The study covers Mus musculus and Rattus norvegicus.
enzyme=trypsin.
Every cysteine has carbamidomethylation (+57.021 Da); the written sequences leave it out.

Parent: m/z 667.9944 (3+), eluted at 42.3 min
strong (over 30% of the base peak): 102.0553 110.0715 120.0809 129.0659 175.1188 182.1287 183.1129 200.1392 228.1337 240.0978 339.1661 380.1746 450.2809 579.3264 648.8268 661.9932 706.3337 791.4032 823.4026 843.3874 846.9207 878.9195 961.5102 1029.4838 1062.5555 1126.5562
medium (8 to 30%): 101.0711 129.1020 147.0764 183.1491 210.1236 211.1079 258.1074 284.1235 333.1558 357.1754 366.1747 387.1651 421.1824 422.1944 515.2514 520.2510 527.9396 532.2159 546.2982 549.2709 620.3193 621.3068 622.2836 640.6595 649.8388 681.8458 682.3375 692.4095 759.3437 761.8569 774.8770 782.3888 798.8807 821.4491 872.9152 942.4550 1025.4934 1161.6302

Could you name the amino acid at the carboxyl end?
R (arginine).

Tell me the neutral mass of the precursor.
2000.961 Da, found by subtracting 1.00728 from the m/z and multiplying the difference by 3.

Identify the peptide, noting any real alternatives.
- QVEPGEHVTGM[+15.9949]ELEFKR [confident, 99%]

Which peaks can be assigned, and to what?
y1 +R 175.1188 | y3 +FK 450.2809 | y4 +E 579.3264 | y5 +L 692.4095 | y6 +E 821.4491 | y9 +TGM[+15.9949] 1126.5562 | y11++ +HV 681.8458 | y13++ +GE 774.8770 | y14++ +P 823.4026 | y14+++ 549.2709 | b2 +QV 228.1337 | b3 +E 357.1754 | y8-CH4SO 961.5102 | y9-CH4SO 1062.5555 | y10-CH4SO 1161.6302 | y14-CH4SO++ 791.4032 | y15-H2O++ 878.9195 | b2-H2O 210.1236 | b2-NH3 211.1079 | b3-H2O 339.1661 | b6-H2O 622.2836 | b7-H2O 759.3437 | b7-H2O++ 380.1746 | a1 101.0711 | a2 200.1392 | parent-H2O+++ 661.9932 | internal-EPG 284.1235 | internal-EHV 366.1747 | internal-PGEH 421.1824 | internal-PGEHV 520.2510 | E immonium 102.0553 | H immonium 110.0715 | F immonium 120.0809